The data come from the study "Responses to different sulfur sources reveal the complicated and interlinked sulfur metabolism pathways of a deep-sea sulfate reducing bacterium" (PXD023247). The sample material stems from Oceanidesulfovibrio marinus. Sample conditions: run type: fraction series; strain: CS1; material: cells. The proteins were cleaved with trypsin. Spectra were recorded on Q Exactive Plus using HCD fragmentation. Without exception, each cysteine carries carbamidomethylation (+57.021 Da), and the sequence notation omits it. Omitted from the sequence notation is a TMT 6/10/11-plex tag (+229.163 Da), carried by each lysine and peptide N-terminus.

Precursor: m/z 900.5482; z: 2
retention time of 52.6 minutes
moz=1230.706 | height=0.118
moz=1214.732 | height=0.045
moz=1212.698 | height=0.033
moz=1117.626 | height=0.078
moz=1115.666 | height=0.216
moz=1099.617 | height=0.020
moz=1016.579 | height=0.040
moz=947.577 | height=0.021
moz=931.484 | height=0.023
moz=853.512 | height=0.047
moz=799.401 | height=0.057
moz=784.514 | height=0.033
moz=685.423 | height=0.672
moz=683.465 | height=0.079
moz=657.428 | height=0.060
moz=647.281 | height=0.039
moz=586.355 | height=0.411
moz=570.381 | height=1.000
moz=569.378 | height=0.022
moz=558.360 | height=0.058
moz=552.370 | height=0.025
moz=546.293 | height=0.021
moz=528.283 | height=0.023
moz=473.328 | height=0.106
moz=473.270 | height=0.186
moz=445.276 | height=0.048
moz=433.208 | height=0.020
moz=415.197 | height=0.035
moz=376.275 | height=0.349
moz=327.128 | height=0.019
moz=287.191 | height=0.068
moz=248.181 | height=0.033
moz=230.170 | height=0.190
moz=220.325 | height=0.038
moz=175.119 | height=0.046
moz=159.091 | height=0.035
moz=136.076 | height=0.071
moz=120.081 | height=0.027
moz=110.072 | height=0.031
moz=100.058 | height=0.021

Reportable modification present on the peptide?
No reportable modification.

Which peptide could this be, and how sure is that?
GWIVPAYTLPPK [99%]

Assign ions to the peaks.
136.076 imm Y, 159.091 imm W, 230.170 cleaved tag, 287.191 b1, 376.275 y1, 433.208 PAYT internal, 445.276 a2, 473.270 b2, 473.328 y2, 546.293 PAYTL internal, 552.370 y3-H2O, 558.360 a3, 570.381 y3, 586.355 b3, 657.428 a4, 683.465 y4, 685.423 b4, 784.514 y5, 853.512 b6, 947.577 y6, 1016.579 b7, 1099.617 b8-H2O, 1115.666 y8, 1117.626 b8, 1212.698 b9-H2O, 1214.732 y9, 1230.706 b9

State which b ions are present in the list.
b1, b2, b3, b4, b6, b7, b8 and b9.

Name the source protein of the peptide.
Glutamate decarboxylase (E8L03_10135, A0ABX6NG61), residues 447 to 458 (shared; other genes: 1).

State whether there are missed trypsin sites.
No missed sites.